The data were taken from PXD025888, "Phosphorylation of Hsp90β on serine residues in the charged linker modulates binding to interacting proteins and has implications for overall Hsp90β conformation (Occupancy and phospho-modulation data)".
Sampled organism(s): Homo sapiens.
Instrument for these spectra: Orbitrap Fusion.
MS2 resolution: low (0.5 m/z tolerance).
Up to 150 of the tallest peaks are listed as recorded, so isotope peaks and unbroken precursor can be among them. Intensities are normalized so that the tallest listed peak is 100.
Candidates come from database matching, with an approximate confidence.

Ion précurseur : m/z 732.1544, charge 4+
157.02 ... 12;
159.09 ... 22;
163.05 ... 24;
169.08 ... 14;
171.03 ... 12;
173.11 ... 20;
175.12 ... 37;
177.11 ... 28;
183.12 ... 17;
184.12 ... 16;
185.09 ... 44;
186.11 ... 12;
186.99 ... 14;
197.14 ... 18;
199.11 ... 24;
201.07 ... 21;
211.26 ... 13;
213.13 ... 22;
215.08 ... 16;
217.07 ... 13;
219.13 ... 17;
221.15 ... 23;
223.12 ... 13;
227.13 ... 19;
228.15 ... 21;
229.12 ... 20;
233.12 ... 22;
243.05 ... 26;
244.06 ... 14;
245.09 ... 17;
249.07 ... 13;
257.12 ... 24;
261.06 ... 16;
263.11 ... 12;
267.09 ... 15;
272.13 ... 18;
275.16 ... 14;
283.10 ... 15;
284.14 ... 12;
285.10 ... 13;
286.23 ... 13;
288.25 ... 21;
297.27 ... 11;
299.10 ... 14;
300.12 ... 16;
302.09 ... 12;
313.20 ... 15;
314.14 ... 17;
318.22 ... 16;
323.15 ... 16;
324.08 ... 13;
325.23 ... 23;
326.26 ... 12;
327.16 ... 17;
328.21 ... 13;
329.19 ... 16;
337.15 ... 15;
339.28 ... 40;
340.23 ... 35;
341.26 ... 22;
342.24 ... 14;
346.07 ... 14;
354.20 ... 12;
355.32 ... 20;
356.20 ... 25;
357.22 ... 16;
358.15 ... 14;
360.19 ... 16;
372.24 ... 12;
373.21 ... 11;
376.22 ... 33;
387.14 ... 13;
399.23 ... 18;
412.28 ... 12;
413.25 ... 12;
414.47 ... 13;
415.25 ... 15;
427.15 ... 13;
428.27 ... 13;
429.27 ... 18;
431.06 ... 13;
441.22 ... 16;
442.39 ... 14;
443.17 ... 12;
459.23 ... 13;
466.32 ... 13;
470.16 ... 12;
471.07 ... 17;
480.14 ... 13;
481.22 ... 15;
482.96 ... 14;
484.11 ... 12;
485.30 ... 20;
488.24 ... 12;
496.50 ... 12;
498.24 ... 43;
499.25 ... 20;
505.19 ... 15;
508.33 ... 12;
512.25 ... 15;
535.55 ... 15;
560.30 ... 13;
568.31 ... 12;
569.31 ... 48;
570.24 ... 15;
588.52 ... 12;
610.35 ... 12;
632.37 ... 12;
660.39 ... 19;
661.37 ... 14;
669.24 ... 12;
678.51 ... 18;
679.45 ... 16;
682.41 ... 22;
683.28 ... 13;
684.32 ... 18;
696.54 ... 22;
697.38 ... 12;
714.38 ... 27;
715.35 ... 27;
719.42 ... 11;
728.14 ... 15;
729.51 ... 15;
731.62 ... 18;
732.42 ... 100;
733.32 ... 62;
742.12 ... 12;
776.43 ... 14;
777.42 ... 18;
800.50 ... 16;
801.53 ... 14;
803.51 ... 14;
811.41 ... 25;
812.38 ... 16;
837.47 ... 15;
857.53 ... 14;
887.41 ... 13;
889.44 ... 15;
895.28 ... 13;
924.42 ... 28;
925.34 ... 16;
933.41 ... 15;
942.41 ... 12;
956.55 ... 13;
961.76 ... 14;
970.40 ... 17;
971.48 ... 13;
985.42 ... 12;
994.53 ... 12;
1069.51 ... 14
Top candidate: not identified